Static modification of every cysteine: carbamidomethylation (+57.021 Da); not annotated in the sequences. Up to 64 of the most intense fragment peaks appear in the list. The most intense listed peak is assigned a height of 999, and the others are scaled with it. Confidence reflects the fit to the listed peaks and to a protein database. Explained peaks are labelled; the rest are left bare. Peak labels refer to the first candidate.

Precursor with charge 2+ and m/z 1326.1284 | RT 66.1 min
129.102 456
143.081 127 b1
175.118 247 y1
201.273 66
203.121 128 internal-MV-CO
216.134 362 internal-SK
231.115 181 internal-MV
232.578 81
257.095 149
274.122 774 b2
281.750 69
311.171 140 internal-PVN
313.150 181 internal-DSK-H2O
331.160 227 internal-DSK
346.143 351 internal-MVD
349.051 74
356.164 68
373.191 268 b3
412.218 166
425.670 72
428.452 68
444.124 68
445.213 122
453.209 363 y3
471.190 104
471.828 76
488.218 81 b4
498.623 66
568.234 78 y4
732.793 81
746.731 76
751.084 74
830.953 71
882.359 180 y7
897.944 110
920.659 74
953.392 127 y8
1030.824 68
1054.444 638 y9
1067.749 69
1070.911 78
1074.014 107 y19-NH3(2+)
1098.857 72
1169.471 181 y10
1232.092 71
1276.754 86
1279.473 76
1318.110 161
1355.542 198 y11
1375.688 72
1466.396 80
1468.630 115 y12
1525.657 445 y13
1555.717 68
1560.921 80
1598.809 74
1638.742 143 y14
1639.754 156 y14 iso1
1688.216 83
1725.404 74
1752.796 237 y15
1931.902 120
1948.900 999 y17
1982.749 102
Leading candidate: [Carbamyl]-VMVDSKPVNLGLWDTAGQEDYDR
Est. probability: 99%
Mods: carbamylation on the N-terminus | Formula: C114H175N31O40S | Calculated mass: 2650.2333 Da | Error: +3.4 ppm | Explained intensity: 66% | Backbone bonds with an ion: 17 of 22 | Species: Homo sapiens | Precursor neutral mass: 2650.242 Da | Order taken from the database: S5-K6, P7-V8, G17-E19, Y21-D22

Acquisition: The sample analysed here came from Homo sapiens. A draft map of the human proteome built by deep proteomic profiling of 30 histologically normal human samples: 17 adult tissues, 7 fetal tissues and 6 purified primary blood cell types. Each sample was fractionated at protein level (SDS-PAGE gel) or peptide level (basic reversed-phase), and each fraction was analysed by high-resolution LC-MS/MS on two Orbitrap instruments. Fragmentation | HCD.